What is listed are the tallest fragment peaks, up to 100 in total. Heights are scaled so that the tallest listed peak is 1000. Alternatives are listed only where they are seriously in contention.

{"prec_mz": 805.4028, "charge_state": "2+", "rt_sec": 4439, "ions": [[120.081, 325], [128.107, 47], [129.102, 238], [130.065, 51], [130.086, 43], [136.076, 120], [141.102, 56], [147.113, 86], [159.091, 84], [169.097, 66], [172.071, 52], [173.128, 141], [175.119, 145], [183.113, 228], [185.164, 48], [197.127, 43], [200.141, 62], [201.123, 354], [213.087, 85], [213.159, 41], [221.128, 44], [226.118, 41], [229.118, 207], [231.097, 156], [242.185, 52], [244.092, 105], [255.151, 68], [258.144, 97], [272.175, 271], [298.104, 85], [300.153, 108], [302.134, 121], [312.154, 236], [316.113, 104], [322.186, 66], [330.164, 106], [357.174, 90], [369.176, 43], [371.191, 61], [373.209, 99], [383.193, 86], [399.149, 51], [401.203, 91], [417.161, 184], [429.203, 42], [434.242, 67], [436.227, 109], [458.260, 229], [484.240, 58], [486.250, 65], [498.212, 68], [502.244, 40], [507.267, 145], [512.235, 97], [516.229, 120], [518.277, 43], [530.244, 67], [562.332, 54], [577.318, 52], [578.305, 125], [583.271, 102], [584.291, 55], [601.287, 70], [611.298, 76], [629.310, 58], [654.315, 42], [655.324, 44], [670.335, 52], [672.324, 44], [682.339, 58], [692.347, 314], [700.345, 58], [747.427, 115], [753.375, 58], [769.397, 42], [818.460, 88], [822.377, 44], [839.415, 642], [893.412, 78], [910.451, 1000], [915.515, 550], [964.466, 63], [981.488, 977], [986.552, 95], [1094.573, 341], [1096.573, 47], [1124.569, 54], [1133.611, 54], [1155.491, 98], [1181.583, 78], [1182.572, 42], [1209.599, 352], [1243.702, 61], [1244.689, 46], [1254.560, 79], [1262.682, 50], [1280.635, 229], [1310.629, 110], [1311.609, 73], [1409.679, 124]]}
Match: VTEADLAAFNAANFR [near certain, 99%]
Modifications: none
Share of listed intensity explained: 61%
Order not fixed by the main ion series: V1-T2
Fragment annotation: 910.45 y8, 981.49 y9, 839.42 y7, 201.12 b2, 1209.60 y11, 1094.57 y10, 120.08 imm F, 692.35 y6, 312.15 b3-H2O, 1280.64 y12, 183.11 b2-H2O, 229.12 int(DL), 417.16 int(TEAD), 231.10 int(TE), 175.12 y1, 507.27 y4, 173.13 a2, 578.31 y5, 1409.68 y13, 302.13 int(TEA), 516.23 b5, 436.23 y3, 300.15 int(ADL), 330.16 b3, 316.11 int(EAD), 373.21 a4, 401.20 b4, 383.19 b4-H2O, 213.09 int(TE-H2O), 298.10 int(EAD-H2O), 611.30 b6-H2O, 322.19 y2, 964.47 y9-NH3, 371.19 int(ADLA), 753.38 b8-H2O, 700.35 b7, 682.34 b7-H2O, 629.31 b6

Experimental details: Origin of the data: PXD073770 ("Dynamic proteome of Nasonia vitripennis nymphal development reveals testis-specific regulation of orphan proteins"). Sample species: Nasonia vitripennis. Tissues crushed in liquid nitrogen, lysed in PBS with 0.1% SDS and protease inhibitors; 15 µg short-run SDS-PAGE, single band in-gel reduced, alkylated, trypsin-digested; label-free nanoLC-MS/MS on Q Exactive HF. Protein digestion was performed with trypsin. Mass spectrometer used: Q Exactive HF.